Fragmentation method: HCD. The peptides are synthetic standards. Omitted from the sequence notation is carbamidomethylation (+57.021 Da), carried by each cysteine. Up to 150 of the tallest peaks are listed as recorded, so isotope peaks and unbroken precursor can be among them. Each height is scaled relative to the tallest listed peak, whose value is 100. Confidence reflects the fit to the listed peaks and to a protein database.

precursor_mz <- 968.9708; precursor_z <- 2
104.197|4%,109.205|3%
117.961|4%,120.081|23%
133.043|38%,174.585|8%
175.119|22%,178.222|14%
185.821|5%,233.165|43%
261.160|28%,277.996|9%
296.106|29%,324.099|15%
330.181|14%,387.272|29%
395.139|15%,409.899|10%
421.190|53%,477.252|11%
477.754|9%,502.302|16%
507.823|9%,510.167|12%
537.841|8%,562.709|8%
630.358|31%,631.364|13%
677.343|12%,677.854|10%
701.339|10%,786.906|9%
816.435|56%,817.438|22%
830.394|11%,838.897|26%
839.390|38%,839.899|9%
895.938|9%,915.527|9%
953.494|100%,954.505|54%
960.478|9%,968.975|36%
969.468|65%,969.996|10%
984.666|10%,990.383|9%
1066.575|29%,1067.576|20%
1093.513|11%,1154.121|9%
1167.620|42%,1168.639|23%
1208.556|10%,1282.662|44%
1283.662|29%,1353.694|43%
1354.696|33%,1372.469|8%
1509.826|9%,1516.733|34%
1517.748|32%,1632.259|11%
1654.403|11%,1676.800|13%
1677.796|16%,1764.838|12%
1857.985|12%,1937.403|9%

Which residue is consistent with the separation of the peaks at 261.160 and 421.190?
Subtraction gives 160.030, which matches the residue mass of cysteine (C) with carbamidomethylation (160.031).

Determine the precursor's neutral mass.
(m/z − 1.00728) × 2 = 1935.927 Da.

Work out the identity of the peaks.
175.119 is y1 | 387.272 is y3 | 502.302 is y4 | 630.358 is y5 | 816.435 is y6 | 953.494 is y7 | 477.252 is y7^2+ | 1066.575 is y8 | 1167.620 is y9 | 1282.662 is y10 | 1353.694 is y11 | 677.343 is y11^2+ | 1516.733 is y12 | 1676.800 is y13 | 838.897 is y13^2+ | 261.160 is b2 | 421.190 is b3 | 830.394 is y13-NH3^2+ | 233.165 is a2 | 968.975 is prec^2+ | 296.106 is CY-CO internal | 324.099 is CY internal | 395.139 is CYA internal | 510.167 is CYAD internal | 120.081 is immonium F | 133.043 is immonium C(cam) | 477.754 is y7^2+ isotope | 631.364 is y5 isotope | 817.438 is y6 isotope | 954.505 is y7 isotope | 1067.576 is y8 isotope | 1283.662 is y10 isotope | 1354.696 is y11 isotope | 1517.748 is y12 isotope | 1677.796 is y13 isotope

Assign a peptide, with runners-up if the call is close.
{"FLCYADTIHWQDIVR": "confident, 99%"}

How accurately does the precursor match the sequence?
Error -1.6 ppm vs. calculated m/z 968.9724.

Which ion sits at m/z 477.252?
The peak at m/z 477.252 is assigned to y7^2+, which represents the last 7 residues (HWQDIVR), charge 2+.

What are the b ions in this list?
b2 and b3.

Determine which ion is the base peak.
The signal at m/z 953.494 is annotated y7: the last 7 residues (HWQDIVR), charge 1+.